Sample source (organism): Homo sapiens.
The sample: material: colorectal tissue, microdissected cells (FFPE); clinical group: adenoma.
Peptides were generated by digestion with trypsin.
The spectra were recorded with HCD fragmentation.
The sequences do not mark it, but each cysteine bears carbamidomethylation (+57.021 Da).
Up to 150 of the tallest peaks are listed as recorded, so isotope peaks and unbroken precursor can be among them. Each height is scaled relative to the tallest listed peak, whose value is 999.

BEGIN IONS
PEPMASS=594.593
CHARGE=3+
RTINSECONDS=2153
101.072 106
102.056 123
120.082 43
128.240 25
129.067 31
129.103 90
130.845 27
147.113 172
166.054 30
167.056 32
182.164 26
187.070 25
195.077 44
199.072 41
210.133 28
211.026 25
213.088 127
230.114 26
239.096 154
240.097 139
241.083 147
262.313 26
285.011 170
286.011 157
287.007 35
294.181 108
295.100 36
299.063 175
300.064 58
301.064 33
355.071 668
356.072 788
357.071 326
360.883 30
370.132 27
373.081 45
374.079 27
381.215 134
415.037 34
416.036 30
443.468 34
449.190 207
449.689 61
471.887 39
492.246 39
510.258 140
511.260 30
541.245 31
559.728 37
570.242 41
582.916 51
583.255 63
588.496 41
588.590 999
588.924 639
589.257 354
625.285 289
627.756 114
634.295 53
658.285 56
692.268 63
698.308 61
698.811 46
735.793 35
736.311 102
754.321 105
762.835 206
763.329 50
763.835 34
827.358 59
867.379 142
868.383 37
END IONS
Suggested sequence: QEEERQDGGQN[Deamidated]ESFK (99%)
Chemical formula: C71H108N22O32
Monoisotopic mass: 1780.7500 Da
Backbone bonds with an ion: 9 of 14
Protein: Probable ATP-dependent RNA helicase DDX46 (DDX46, Q7L014)
Position in protein: 916-930
Species: Homo sapiens
Ion assignments: a1 = 101.072, E immonium = 102.056, F immonium = 120.082, y1-H2O = 129.103, y1 = 147.113, a2 = 230.114, b2-NH3 = 241.083, y2 = 294.181, b3-NH3 = 370.132, y3 = 381.215, b7-H2O 2+ = 449.190, b7-H2O 2+ isotope = 449.689, y4-H2O = 492.246, y4 = 510.258, y4 isotope = 511.260, b10-H2O 2+ = 570.242, precursor-H2O 3+ = 588.590, precursor-H2O 3+ isotope = 588.924, precursor-H2O 3+ 2nd isotope = 589.257, y5 = 625.285, b11-H2O 2+ = 627.756, b12-H2O 2+ = 692.268, y12 2+ = 698.308, y12 2+ isotope = 698.811, b13-H2O 2+ = 735.793, y6-NH3 = 736.311, y13-NH3 2+ = 754.321, y13 2+ = 762.835, y14 2+ = 827.358, y8 = 867.379, y8 isotope = 868.383